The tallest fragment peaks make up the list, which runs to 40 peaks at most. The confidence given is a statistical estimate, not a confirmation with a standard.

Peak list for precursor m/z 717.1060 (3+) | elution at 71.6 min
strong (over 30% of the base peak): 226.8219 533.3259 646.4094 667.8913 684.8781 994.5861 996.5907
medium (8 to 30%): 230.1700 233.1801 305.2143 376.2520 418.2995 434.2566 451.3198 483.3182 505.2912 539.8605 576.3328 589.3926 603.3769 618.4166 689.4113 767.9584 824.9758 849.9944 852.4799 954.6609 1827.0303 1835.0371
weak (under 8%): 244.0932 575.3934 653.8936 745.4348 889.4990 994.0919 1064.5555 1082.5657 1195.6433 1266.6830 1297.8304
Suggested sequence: (+304.21)-AEALYTEIAK(+304.21)K(+304.21) (prob. 99%)
Elemental formula: C80[13C]21H168N16[15N]6O27
Error: -0.7 ppm
Share of listed intensity explained: 23%
Cleavages seen: 9 of 10
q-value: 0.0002
From protein: Uncharacterized protein (Bd2030, Q6MLI0)
Protein positions: 231-241
Species: Bdellovibrio bacteriovorus
Neutral mass: 2148.296 Da
Residues whose order the peaks leave open: T6-E7
Peaks accounted for: intact tag 305.2143, b1 376.2520, y1 451.3198, b2 505.2912, b3 576.3328, b4 689.4113, b10++ 849.9944, b5 852.4799, y3 954.6609, b7-H2O 1064.5555, b7 1082.5657, b8 1195.6433, b9 1266.6830, y6 1297.8304

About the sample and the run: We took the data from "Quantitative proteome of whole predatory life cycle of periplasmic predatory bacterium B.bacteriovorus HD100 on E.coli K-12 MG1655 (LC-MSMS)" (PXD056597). Species sampled: Bdellovibrio bacteriovorus HD100. Conditions of this sample: strain: HD100 and K-12 MG1655; material: cell pellet; genotype: wild type; medium: Ca/HEPES buffer. Peptides were generated by digestion with trypsin. Acquired on Orbitrap Fusion Lumos.